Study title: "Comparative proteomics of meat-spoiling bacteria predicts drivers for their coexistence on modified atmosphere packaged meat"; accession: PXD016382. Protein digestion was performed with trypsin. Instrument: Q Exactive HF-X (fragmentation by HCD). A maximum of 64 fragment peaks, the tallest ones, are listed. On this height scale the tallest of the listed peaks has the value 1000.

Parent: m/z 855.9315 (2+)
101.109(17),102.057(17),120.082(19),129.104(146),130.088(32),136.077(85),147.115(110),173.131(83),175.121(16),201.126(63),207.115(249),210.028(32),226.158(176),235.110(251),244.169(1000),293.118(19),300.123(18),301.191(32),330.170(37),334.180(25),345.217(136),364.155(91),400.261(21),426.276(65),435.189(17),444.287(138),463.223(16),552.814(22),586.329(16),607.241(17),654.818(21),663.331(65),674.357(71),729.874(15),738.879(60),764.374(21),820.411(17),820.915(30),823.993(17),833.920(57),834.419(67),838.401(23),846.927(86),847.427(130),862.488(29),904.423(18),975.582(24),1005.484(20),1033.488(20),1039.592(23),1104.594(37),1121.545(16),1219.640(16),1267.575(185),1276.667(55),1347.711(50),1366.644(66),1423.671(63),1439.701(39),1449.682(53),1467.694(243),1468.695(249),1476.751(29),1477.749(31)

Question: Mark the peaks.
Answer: 101.109 = immonium K, 102.057 = immonium E, 120.082 = immonium F, 129.104 = y1-H2O+, 130.088 = y1-NH3+, 136.077 = immonium Y, 147.115 = y1+, 173.131 = internal-VT-CO, 201.126 = internal-VT, 207.115 = a2+, 226.158 = y2-H2O+, 235.110 = b2+, 244.169 = y2+, 293.118 = internal-YE, 345.217 = y3+, 364.155 = b3+, 426.276 = y4-H2O+, 435.189 = b4+, 444.287 = y4+, 463.223 = internal-FDVT, 552.814 = y9++, 607.241 = b6+, 674.357 = y12++, 729.874 = y13-H2O++, 738.879 = y13++, 820.411 = y14++, 820.915 = y14++ M+1, 846.927 = p-H2O++, 847.427 = p-H2O++ M+1, 862.488 = y7+, 975.582 = y8+, 1005.484 = b9+, 1219.640 = y10+, 1267.575 = b11+, 1276.667 = y11+, 1347.711 = y12+, 1366.644 = b12+, 1439.701 = a13+, 1449.682 = b13-H2O+, 1467.694 = b13+, 1468.695 = b13+ M+1, 1476.751 = y13+, 1477.749 = y13+ M+1

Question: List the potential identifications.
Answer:
1. AYEAGDEIRFDVTPK (0.99)